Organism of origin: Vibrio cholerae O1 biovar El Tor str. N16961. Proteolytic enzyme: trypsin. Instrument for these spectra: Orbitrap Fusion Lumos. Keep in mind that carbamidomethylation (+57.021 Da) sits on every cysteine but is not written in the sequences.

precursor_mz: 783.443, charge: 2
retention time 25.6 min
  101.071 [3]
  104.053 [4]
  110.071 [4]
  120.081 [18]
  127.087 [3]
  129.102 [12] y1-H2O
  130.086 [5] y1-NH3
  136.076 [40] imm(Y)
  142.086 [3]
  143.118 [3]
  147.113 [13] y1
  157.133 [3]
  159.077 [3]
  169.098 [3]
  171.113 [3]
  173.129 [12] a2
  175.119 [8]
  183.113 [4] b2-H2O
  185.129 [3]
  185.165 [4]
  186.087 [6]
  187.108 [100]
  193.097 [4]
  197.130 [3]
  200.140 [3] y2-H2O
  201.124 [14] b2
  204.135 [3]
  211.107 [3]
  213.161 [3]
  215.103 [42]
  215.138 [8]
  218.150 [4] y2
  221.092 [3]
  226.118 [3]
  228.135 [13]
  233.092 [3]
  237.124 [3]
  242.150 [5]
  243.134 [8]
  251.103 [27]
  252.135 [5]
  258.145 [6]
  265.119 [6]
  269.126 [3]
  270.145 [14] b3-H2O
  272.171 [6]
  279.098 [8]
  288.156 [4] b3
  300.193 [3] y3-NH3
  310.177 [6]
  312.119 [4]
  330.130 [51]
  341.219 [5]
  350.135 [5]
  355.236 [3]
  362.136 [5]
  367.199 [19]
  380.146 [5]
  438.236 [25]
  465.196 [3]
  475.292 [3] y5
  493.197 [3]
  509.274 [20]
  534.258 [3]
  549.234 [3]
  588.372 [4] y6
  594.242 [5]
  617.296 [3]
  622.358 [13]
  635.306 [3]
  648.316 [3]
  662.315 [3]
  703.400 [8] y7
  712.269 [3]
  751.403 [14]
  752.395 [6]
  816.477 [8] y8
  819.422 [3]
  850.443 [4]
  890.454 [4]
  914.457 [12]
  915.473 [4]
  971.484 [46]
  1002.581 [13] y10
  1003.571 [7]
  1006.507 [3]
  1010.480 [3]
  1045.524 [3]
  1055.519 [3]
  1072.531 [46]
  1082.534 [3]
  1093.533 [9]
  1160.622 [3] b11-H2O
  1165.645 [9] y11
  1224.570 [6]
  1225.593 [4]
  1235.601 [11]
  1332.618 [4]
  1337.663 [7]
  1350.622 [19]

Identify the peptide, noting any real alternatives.
1. LSSLYSVLDISAVAK (99%)
Probably co-isolated: DVDYTGYELAAGYK (2+, m/z 782.86): 215.103 -> b2 | 310.177 -> y2 | 330.130 -> b3 | 367.199 -> y3 | 438.236 -> y4 | 493.197 -> b4 | 509.274 -> y5 | 594.242 -> b5 | 622.358 -> y6 | 751.403 -> y7 | 914.457 -> y8 | 971.484 -> y9 | 1072.531 -> y10 | 1235.601 -> y11 | 1350.622 -> y12